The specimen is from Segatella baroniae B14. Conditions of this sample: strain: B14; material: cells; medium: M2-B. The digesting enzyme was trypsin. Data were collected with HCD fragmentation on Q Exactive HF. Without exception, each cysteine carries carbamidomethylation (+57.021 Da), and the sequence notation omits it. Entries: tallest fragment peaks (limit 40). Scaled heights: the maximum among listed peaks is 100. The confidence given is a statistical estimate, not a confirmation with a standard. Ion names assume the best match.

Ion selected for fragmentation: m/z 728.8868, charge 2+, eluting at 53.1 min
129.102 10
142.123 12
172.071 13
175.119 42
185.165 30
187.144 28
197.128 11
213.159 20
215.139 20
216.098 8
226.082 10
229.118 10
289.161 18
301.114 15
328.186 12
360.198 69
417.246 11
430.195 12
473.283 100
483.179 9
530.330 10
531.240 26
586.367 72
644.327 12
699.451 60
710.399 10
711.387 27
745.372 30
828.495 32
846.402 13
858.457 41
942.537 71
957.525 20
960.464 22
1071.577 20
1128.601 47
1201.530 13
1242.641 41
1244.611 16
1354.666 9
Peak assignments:
175.12 y1+
289.16 y2+
360.20 y3+
473.28 y4+
586.37 y5+
699.45 y6+
828.50 y7+
942.54 y8+
1071.58 y9+
1128.60 y10+
1242.64 y11+
215.14 b2+
197.13 b2-H2O+
187.14 a2+
172.07 NG internal
216.10 TN internal
301.11 NGE internal
Putative peptide: LTNGENELIIANR
Confidence: probable
Modifications: none
Chemical formula: C61H105N19O22
Cleavages seen: 11 of 12
From protein: DNA gyrase subunit A (gyrA, D8DZ12)
Location: 660-672
Measured neutral mass: 1455.759 Da
Residues whose order the peaks leave open: L1-T2